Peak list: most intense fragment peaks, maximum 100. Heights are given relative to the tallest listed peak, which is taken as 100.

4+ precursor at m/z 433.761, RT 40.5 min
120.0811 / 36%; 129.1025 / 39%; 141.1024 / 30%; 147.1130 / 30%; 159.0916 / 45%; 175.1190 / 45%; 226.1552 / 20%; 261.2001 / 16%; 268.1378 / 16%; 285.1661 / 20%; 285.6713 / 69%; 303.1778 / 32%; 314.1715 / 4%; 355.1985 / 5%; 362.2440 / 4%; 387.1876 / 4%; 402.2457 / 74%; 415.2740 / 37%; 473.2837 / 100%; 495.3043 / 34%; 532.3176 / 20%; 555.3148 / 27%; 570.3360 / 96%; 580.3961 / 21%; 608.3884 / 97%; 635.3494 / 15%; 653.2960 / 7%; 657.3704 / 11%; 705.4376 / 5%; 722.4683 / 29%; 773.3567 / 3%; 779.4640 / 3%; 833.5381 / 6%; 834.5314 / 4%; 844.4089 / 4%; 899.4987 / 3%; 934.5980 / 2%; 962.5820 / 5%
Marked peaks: 175.1190 is y1 | 303.1778 is y2 | 402.2457 is y3 | 473.2837 is y4 | 570.3360 is y5 | 285.6713 is y5 2+ | 899.4987 is y8 | 285.1661 is b2 | 495.3043 is b4 | 608.3884 is b5 | 705.4376 is b6 | 833.5381 is b7 | 962.5820 is b8 | 532.3176 is b9 2+ | 779.4640 is b14 2+ | 268.1378 is b2-NH3 | 580.3961 is a5 | 226.1552 is int PK | 355.1985 is int PKE | 555.3148 is int PKETV
First choice: QRPLLPKETVPAVQR
Certainty: confident
PTMs: none
Chemical formula: C77H134N24O21
Bonds covered: 12 of 14
Protein: Protein kinase C binding protein 1 (Zmynd8, Q80Y82)
Organism: Mus musculus
Measured neutral mass: 1731.015 Da

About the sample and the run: The sample under study is from Mus musculus. Sample details: material: nuclear extract; extract: GFP-trap immunoprecipitate. Protein digestion was performed with trypsin. Fragmentation by HCD; spectra measured on Q Exactive HF-X.